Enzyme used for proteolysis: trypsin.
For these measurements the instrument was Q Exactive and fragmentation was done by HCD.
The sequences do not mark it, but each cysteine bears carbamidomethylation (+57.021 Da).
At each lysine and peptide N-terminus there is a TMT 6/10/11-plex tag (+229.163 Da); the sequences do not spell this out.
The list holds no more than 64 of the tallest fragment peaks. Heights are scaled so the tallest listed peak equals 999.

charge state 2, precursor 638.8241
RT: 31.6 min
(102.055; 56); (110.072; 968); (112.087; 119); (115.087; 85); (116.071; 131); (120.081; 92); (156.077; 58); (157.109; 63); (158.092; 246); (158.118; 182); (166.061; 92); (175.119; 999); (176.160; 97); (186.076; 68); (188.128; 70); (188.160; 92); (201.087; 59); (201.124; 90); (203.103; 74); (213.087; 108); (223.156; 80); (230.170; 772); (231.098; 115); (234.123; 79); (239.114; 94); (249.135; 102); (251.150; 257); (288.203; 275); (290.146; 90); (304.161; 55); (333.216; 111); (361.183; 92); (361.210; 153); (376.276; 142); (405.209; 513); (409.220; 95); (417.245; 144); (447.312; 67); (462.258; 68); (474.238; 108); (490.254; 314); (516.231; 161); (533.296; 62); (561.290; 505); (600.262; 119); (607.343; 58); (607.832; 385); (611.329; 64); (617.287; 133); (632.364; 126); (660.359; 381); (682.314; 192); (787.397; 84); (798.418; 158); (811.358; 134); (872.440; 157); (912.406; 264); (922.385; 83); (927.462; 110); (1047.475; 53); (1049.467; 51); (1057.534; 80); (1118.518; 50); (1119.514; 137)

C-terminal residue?
Arginine, written R.

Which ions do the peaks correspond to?
175.119 → y1
304.161 → y2
405.209 → y3
617.287 → y5
787.397 → y7
361.210 → b1
490.254 → b2
561.290 → b3
660.359 → b4
872.440 → b6
157.109 → y1-H2O
158.092 → y1-NH3
600.262 → y5-NH3
333.216 → a1
462.258 → a2
533.296 → a3
632.364 → a4
102.055 → imm. E
112.087 → imm. R-NH3
230.170 → tag ion

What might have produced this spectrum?
MEAVPDTER
Estimated confidence: 0.99
Runners-up: none